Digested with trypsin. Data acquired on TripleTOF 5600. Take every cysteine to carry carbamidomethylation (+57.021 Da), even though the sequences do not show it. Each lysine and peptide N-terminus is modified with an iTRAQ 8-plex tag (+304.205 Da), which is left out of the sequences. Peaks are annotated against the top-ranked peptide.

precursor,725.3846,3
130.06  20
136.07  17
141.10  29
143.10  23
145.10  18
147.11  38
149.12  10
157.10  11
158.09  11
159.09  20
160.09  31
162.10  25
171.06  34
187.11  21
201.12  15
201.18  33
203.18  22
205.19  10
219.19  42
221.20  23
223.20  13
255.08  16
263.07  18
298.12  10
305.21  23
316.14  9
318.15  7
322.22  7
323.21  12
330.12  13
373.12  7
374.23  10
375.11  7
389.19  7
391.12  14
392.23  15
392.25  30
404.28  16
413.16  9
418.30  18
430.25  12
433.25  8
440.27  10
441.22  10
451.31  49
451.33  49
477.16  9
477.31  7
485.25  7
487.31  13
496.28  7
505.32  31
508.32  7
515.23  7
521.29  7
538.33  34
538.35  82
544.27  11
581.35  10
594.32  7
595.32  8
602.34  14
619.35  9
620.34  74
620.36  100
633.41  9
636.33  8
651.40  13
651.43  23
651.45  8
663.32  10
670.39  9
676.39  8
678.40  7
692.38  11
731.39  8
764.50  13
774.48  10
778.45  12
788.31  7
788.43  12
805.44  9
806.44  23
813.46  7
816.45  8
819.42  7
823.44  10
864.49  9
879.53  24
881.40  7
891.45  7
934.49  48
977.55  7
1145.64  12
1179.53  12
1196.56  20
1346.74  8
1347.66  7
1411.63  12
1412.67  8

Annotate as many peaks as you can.
392.25 = b1; 451.33 = y1; 477.16 = internal M[Oxidation]DVD; 487.31 = b2-H2O; 538.35 = y2; 602.34 = b3-H2O; 620.36 = b3; 651.43 = y3; 764.50 = y4; 788.43 = b4-H2O; 806.44 = b4; 934.49 = b5; 1179.53 = b7-NH3; 1196.56 = b7

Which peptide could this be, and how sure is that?
SLDWQM[Oxidation]DVDLLSK - firm